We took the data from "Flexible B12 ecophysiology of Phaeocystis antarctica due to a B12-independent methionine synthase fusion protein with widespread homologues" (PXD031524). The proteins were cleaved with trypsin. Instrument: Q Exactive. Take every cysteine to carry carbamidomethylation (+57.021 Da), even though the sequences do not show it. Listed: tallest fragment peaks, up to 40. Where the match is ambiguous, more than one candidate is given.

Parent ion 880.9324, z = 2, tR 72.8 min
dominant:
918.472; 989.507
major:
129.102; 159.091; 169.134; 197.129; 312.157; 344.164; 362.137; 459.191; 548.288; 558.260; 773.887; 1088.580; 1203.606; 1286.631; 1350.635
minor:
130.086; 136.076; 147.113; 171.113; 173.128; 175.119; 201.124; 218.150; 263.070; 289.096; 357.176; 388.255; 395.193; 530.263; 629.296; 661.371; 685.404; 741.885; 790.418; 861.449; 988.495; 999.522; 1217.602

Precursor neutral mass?
1759.850 Da, where the mass equals 2 times (m/z − 1.00728).

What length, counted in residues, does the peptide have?
17 residues long.

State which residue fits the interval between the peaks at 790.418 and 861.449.
Measured gap 71.031 versus residue mass 71.037: a match to alanine (A).

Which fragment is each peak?
y1 (147.113), y4 (388.255), y5 (548.288), y6 (661.371), y7 (790.418), y8 (861.449), y9 (918.472), y10 (989.507), y11 (1088.580), y12 (1203.606), y13 (1350.635), y15^2 (773.887), b3 (312.157), b5 (558.260), y1-H2O (129.102), y1-NH3 (130.086), y15-CH4SO^2 (741.885), a5 (530.263), PV-CO internal (169.134), VA internal (171.113), PV internal (197.129), M[+15.9949]D internal (263.070), CGA internal (289.096), PVM[+15.9949] internal (344.164), VM[+15.9949]D internal (362.137), DPVM[+15.9949] internal (459.191), PVM[+15.9949]DVA internal (629.296)

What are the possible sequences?
- VDPVM[+15.9949]DVAGAELCGALK | confident

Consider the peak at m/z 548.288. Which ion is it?
The peak at m/z 548.288 belongs to y5, i.e. the last 5 residues (CGALK), charge 1+.

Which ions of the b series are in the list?
b3 and b5.